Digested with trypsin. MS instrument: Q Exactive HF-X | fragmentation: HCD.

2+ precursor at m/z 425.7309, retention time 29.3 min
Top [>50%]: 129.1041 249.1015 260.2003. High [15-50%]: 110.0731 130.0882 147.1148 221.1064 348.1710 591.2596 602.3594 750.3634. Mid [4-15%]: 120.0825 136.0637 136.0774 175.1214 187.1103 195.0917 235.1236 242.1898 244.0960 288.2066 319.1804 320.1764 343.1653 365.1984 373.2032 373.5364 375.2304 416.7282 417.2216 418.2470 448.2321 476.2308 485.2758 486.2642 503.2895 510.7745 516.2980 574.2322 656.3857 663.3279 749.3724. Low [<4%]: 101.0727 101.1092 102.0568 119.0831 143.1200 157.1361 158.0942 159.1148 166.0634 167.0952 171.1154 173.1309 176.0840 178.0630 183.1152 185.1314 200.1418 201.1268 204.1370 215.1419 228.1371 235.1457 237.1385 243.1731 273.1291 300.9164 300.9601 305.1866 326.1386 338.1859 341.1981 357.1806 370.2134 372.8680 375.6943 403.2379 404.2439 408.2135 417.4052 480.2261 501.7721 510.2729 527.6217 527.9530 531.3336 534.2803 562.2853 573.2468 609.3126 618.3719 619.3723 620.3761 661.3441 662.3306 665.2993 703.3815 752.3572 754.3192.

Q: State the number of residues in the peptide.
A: The peptide is 7 residues long.

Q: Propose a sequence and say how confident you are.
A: {"(-17.03)-QHVQDLK": "secure, 99%"}

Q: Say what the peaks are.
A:
mz,ion
101.0727,Imm-Q
101.1092,Imm-K
110.0731,Imm-H
129.1041,y1-H2O
130.0882,y1-NH3
147.1148,y1
200.1418,int VQ-CO
221.1064,a2
228.1371,int VQ
237.1385,int HV
242.1898,y2-H2O
243.1731,y2-NH3
244.0960,int QD
249.1015,b2
260.2003,y2
320.1764,a3
343.1653,int VQD
348.1710,b3
357.1806,int QDL
365.1984,int HVQ
370.2134,y6++
375.2304,y3
416.7282,precursor-H2O++
417.2216,precursor-NH3++
476.2308,b4
480.2261,int HVQD
485.2758,y4-H2O
486.2642,y4-NH3
503.2895,y4
573.2468,b5-H2O
574.2322,b5-NH3
591.2596,b5
602.3594,y5